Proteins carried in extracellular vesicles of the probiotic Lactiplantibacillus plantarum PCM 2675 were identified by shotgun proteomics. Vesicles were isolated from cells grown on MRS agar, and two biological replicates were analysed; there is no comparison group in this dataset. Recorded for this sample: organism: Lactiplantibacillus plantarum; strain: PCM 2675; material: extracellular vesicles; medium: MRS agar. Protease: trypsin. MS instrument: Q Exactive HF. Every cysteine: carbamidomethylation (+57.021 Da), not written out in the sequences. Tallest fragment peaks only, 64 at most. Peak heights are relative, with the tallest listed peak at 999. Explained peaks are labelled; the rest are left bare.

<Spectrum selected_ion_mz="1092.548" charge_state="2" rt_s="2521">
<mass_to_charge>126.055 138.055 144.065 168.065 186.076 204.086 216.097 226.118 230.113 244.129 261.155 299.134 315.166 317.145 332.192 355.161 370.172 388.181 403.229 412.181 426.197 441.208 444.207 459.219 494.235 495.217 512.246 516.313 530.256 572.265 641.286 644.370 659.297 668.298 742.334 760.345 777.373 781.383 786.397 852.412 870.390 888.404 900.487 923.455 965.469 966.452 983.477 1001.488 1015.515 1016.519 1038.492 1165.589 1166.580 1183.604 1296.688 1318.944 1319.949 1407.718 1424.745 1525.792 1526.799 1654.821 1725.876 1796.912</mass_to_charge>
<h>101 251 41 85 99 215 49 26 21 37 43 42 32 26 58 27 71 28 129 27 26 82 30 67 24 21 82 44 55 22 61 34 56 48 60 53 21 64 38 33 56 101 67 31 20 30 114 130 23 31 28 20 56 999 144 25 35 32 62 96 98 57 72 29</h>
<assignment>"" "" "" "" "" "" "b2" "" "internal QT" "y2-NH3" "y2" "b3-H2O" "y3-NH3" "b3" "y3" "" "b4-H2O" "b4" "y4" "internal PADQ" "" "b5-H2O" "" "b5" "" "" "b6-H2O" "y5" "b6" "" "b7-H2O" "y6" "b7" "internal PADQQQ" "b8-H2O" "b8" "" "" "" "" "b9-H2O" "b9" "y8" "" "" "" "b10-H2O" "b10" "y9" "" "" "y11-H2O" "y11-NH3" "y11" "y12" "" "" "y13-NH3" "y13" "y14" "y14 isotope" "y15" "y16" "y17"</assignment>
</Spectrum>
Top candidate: SQTAAAETQIPADQQQIAANK
Reliability: 99%
PTMs: none
Elemental formula: C90H150N28O35
Theoretical neutral mass: 2183.0818 Da
Bonds covered: 16 of 20
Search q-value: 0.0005
Observed mass: 2183.081 Da
Order not shown by the fragments: S1-Q2, P11-A12, N20-K21